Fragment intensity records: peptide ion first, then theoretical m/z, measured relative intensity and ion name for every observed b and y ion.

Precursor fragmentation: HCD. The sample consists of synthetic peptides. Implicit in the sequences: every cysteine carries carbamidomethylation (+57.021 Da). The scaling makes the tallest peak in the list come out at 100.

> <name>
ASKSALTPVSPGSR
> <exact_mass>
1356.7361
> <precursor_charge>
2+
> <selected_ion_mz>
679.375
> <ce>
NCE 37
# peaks
699.378:100 y7
800.426:50 y8
1071.579:50 y11
913.510:38 y9
984.547:30 y10
416.225:17 y4
374.203:12 b4
503.257:11 y5
175.119:8 y1
287.171:7 b3
445.241:6 b5
159.076:4 b2
558.325:3 b6
602.326:3 y6
659.372:3 b7
600.341:2 y12^2+
1199.674:2 y12
END

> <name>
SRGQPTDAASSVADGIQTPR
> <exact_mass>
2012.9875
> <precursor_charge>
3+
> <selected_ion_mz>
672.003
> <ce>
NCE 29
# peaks
671.383:100 y6
857.448:44 y8
786.410:32 y7
442.715:21 b9^2+
407.196:15 b8^2+
501.278:14 y4
884.422:14 b9
272.172:11 y2
429.220:10 b4
813.385:10 b8
742.348:9 b7
956.516:9 y9
373.219:8 y3
1058.486:8 b11
971.454:6 b10
1043.548:5 y10
614.362:4 y5
486.231:3 b10^2+
579.281:3 b12^2+
1130.580:3 y11
175.119:2 y1
371.678:2 b7^2+
529.747:2 b11^2+
627.321:2 b6
700.824:2 b15^2+
1400.640:2 b15
END

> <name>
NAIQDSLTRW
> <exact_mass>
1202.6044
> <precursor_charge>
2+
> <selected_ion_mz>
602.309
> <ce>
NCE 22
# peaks
905.448:100 y7
299.171:89 b3
186.087:49 b2
509.769:46 y8^2+
777.389:44 y6
1018.532:30 y8
500.265:23 b9^2+
662.362:17 y5
462.246:16 y3
205.097:13 y1
361.198:10 y2
427.230:9 b4
453.227:9 y7^2+
999.522:9 b9
575.330:8 y4
542.257:6 b5
545.288:5 y9^2+
629.289:2 b6
742.373:2 b7
843.421:2 b8
END

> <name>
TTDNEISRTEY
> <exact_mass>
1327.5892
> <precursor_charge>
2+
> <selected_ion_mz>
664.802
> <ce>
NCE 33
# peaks
655.305:100 y5
768.389:90 y6
1126.501:68 y9
203.103:44 b2
1011.474:43 y8
897.431:33 y7
182.081:21 y1
568.273:19 y4
561.215:16 b5
917.432:10 b8
318.130:9 b3
432.173:7 b4
1147.523:6 b10
1227.549:5 y10
1018.480:3 b9
412.171:2 y3
674.299:2 b6
311.124:1 y2
459.220:1 b8^2+
509.744:1 b9^2+
574.265:1 b10^2+
END

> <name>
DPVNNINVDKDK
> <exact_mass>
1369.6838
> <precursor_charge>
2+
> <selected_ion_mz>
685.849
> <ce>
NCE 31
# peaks
628.336:100 y11^2+
1059.543:98 y9
213.087:61 b2
718.373:45 y6
945.500:38 y8
312.155:37 b3
262.140:29 y2
390.235:28 y3
505.262:27 y4
831.457:26 y7
1158.611:23 y10
426.198:18 b4
540.241:17 b5
653.325:16 b6
530.275:14 y9^2+
147.113:13 y1
579.809:12 y10^2+
604.330:12 y5
555.283:7 b10^2+
866.437:7 b8
1224.585:6 b11
767.368:4 b7
981.464:3 b9
1109.559:3 b10
END

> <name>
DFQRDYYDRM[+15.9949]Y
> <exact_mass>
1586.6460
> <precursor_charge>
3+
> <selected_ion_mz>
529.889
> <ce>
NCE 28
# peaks
663.283:100 y9^2+
600.245:43 y4
763.308:36 y5
825.353:27 b6
599.253:20 y8^2+
662.289:20 b5
263.103:10 b2
485.218:9 y3
703.793:9 b10^2+
182.081:8 y1
382.158:5 y5^2+
630.276:5 b9^2+
736.817:5 y10^2+
331.648:4 b5^2+
547.262:3 b4
926.371:3 y6
391.161:2 b3
413.180:2 b6^2+
END

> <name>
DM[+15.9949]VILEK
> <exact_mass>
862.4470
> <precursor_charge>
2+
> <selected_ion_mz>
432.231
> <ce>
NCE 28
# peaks
601.392:100 y5
263.070:68 b2
502.324:62 y4
389.239:53 y3
147.113:30 y1
276.155:28 y2
362.138:28 b3
475.222:8 b4
374.717:6 y6^2+
588.306:2 b5
END

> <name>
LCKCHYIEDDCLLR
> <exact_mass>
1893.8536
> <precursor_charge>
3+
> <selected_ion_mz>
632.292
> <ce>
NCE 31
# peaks
920.414:100 y7
891.392:73 y13^2+
811.377:55 y12^2+
1033.498:51 y8
791.372:44 y6
431.689:41 b6^2+
676.345:33 y5
561.318:26 y4
274.122:25 b2
747.329:21 y11^2+
175.119:20 y1
1196.562:20 y9
862.370:18 b6
488.231:17 b7^2+
699.307:15 b5
667.314:13 y10^2+
350.157:10 b5^2+
552.752:9 b8^2+
288.203:8 y2
401.287:8 y3
610.265:7 b9^2+
1333.620:7 y10
562.248:2 b4
975.454:2 b7
1493.651:2 y11
598.784:1 y9^2+
END

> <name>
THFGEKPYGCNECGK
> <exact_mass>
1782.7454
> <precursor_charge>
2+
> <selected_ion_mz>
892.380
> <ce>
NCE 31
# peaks
1084.419:100 y9
239.114:91 b2
386.182:44 b3
773.327:42 y13^2+
1545.646:34 y13
1398.578:33 y12
364.165:26 y3
700.341:24 b6
572.246:23 b5
824.303:21 y7
841.856:21 y14^2+
1212.514:20 y10
204.134:12 y2
1420.595:8 b12
960.457:7 b8
987.366:7 y8
443.204:6 b4
607.250:6 y5
710.801:6 b12^2+
767.281:6 y6
493.208:5 y4
1341.556:5 y11
147.113:4 y1
790.816:4 b13^2+
819.327:4 b14^2+
1291.552:4 b11
699.792:3 y12^2+
1177.510:3 b10
646.280:2 b11^2+
1017.479:2 b9
END

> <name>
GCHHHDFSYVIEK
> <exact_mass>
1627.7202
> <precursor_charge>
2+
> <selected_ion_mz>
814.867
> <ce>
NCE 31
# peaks
620.751:100 b10^2+
571.217:89 b9^2+
1240.495:57 b10
1137.557:52 y9
276.155:45 y2
147.113:44 y1
389.239:43 y3
489.685:35 b8^2+
355.118:33 b3
1353.579:33 b11
492.177:32 b4
706.341:30 y11^2+
1000.499:29 y8
1274.616:28 y10
677.293:27 b11^2+
741.815:23 b12^2+
1141.427:20 b9
637.812:19 y10^2+
891.331:19 b7
744.263:17 b6
1482.622:16 b12
488.308:14 y4
629.236:14 b5
885.472:13 y7
446.169:10 b7^2+
651.371:8 y5
END

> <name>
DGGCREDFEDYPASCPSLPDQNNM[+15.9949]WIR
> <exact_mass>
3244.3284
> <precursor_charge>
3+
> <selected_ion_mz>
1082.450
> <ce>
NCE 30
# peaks
1189.542:100 y9
1344.480:64 b11
1181.416:52 b10
595.275:37 y9^2+
743.859:27 y12^2+
1486.711:26 y12
1066.389:14 b9
175.119:13 y1
951.435:13 y16^2+
977.462:12 y7
790.278:11 b7
474.282:9 y3
591.212:9 b10^2+
651.817:9 y10^2+
937.347:8 b8
1512.570:8 b13
672.743:7 b11^2+
695.333:7 y11^2+
721.270:7 b12^2+
735.361:7 y5
1092.489:7 y8
849.404:6 y6
1599.602:6 b14
288.203:5 y2
756.788:5 b13^2+
823.874:5 y13^2+
1302.626:5 y10
1389.658:5 y11
675.252:4 b6
546.209:3 b5
621.318:3 y4
800.304:3 b14^2+
1759.632:3 b15
880.320:2 b15^2+
1032.967:2 y17^2+
1646.741:2 y13
533.698:1 b9^2+
END

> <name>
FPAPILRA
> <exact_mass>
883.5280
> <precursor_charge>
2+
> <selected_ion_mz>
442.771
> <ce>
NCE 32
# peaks
569.377:100 y5
640.414:51 y6
285.192:39 y5^2+
737.467:22 y7
245.128:19 b2
369.237:10 y7^2+
472.324:9 y4
359.240:6 y3
316.166:5 b3
320.711:2 y6^2+
246.156:1 y2
END